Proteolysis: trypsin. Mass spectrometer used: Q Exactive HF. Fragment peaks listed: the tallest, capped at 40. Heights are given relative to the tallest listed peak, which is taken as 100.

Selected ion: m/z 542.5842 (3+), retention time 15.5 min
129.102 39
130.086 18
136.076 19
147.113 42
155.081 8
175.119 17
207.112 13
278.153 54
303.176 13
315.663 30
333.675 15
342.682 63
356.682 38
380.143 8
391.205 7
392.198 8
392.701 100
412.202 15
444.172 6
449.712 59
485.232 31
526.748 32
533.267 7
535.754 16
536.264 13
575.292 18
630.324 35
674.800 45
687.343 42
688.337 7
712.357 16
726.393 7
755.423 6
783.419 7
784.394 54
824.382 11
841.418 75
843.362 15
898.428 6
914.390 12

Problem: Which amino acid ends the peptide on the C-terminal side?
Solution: K, that is, lysine.

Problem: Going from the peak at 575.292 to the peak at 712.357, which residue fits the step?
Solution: Taking the difference yields 137.065, in agreement with histidine (H), residue mass 137.059.

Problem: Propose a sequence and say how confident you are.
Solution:
1. AYRPSHADATYDMK: confident

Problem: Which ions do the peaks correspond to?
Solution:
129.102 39 y1-H2O
130.086 18 y1-NH3
136.076 19 imm(Y)
147.113 42 y1
155.081 8 ?
175.119 17 ?
207.112 13 a2
278.153 54 y2
303.176 13 ?
315.663 30 ?
333.675 15 ?
342.682 63 ?
356.682 38 b6++
380.143 8 int(TYD)
391.205 7 b3
392.198 8 b7++
392.701 100 ?
412.202 15 ?
444.172 6 ?
449.712 59 b8++
485.232 31 b9++
526.748 32 b10-H2O++
533.267 7 ?
535.754 16 b10++
536.264 13 ?
575.292 18 b5
630.324 35 ?
674.800 45 b12++
687.343 42 ?
688.337 7 ?
712.357 16 b6
726.393 7 ?
755.423 6 ?
783.419 7 ?
784.394 54 ?
824.382 11 ?
841.418 75 ?
843.362 15 y7
898.428 6 b8
914.390 12 y8